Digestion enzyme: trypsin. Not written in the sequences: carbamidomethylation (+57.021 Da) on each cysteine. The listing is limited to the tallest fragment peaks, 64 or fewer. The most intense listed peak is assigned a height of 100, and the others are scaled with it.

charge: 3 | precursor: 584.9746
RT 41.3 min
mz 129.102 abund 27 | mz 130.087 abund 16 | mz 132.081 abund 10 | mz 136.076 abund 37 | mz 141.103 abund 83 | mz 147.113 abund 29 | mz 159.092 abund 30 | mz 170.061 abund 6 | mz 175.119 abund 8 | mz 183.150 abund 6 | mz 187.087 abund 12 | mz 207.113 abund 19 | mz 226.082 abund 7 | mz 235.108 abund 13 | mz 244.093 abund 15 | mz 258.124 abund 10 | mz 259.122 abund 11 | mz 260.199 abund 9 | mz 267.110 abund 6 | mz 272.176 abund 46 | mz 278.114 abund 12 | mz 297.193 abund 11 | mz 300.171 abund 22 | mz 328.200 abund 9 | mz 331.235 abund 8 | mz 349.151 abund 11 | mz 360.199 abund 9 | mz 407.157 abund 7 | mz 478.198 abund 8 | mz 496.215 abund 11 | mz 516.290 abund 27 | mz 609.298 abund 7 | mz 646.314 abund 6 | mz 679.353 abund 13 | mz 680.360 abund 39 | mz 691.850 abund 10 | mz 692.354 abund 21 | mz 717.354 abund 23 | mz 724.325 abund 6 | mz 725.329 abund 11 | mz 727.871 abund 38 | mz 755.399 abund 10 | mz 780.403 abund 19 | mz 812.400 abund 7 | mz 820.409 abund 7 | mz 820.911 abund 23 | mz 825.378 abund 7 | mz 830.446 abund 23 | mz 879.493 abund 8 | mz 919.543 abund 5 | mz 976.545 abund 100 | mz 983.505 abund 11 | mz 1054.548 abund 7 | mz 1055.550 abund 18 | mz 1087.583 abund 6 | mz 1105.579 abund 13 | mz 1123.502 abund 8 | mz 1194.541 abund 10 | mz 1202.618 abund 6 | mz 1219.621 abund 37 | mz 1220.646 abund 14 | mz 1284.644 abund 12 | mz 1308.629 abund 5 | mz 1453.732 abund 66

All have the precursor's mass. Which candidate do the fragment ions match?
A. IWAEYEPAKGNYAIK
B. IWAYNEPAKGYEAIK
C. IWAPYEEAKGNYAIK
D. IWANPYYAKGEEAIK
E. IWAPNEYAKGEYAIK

Option: B; peptide: IWAYNEPAKGYEAIK. Matching b and y ions: 7 for A, 12 for B, 7 for C, 7 for D and 9 for E.

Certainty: probable, 90%
Peak annotations:
129.102	y1-H2O
130.087	y1-NH3
136.076	imm. Y
147.113	y1
159.092	imm. W
207.113	AY-CO internal
226.082	NE-H2O internal
235.108	AY internal
244.093	NE internal
258.124	WA internal
260.199	y2
272.176	a2
278.114	YN internal
297.193	PAK internal
300.171	b2
331.235	y3
349.151	AYN internal
407.157	YNE internal
680.360	y6
691.850	y12^2
820.409	y14^2
879.493	y8
976.545	y9
1087.583	y10-H2O
1105.579	y10
1219.621	y11
1453.732	y13
Further peaks fit a co-eluting peptide: HETGAIDTFTYGVANR (3+, m/z 584.62): y1 175.119, b2 267.110, y3 360.199, b5 496.215, y5 516.290, b6 609.298, y6 679.353, b7 724.325, y7 780.403, b8 825.378